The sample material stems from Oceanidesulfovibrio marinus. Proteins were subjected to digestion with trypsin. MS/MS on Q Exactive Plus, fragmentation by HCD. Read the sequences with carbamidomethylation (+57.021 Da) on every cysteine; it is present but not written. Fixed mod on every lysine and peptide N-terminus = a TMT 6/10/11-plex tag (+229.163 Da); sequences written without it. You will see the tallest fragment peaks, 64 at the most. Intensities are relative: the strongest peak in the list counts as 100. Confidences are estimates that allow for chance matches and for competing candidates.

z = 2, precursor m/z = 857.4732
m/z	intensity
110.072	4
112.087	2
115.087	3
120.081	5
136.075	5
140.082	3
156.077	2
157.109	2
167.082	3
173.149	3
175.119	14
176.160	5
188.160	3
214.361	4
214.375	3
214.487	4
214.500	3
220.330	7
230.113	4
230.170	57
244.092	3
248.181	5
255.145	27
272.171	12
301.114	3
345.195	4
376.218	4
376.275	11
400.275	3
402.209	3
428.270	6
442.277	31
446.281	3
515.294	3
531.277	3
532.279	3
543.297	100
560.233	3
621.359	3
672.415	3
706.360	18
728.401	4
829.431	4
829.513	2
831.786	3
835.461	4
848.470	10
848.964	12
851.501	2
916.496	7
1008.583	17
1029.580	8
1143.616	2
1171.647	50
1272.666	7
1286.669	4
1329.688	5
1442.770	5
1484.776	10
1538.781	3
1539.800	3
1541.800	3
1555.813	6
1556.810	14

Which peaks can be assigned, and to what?
y1 +R at 175.119, y2 +P at 272.171, y4 +GL at 442.277, y9 at 1008.583, y10 +Y at 1171.647, y11 +D at 1286.669, b2 +PT at 428.270, b3 +D at 543.297, b4 +Y at 706.360, b6 +PL at 916.496, b7 +L at 1029.580, b8 +N at 1143.616, b9 +E at 1272.666, b10 +G at 1329.688, b11 +L at 1442.770, y1-H2O at 157.109, y2-NH3 at 255.145, a2 at 400.275, precursor-H2O²⁺ at 848.470, precursor-NH3²⁺ at 848.964, NE internal at 244.092, NEG internal at 301.114, immonium R-NH3 at 112.087, immonium Y at 136.075, tag ion at 230.170

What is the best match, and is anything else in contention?
1. PTDYPLLNEGLPR, 99%

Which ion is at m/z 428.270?
The signal at m/z 428.270 corresponds to b2, namely the first 2 residues (PT), charge 1+.

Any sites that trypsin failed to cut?
No.